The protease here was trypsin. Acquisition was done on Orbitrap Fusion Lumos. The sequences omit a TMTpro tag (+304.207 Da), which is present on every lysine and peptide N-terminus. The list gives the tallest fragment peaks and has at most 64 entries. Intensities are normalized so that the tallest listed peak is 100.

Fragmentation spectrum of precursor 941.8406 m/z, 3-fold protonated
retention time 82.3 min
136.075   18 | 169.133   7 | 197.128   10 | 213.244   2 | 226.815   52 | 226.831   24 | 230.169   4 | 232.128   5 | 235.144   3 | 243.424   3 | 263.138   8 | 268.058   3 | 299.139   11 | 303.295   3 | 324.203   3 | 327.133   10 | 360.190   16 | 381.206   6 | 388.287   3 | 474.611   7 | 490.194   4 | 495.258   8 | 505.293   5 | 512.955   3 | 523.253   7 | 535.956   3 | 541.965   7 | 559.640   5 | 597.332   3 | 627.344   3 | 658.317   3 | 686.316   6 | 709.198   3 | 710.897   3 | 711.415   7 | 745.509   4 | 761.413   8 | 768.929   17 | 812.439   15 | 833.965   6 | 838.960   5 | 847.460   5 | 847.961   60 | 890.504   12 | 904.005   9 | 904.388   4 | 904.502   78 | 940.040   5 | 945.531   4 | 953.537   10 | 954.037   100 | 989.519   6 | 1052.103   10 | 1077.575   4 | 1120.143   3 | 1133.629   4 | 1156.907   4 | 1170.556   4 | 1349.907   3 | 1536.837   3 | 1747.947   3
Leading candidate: AEQQLDKDSAIVPVYYYVN
Estimated probability: 99%
Modified residues: only the fixed ones; Monoisotopic mass: 2822.4988 Da; Mass error: +0.4 ppm; Matched intensity: 66%; Neutral mass: 2822.500 Da; Termini: one end was not made by the enzyme
Peak annotations:
136.075 → imm Y
169.133 → int(VP-28)
197.128 → int(VP)
232.128 → y2
235.144 → int(VY-28)
263.138 → int(VY)
299.139 → int(YY-28)
327.133 → int(YY)
360.190 → int(PVY)
490.194 → int(YYY)
505.293 → b2
523.253 → int(PVYY)
686.316 → int(PVYYY)
711.415 → b7(2+)
761.413 → b4
768.929 → b8(2+)
812.439 → b9(2+)
838.960 → b10-18(2+)
847.961 → b10(2+)
904.502 → b11(2+)
945.531 → b12-17(2+)
954.037 → b12(2+)
989.519 → b6
1052.103 → b14(2+)
1133.629 → b15(2+)
1536.837 → b8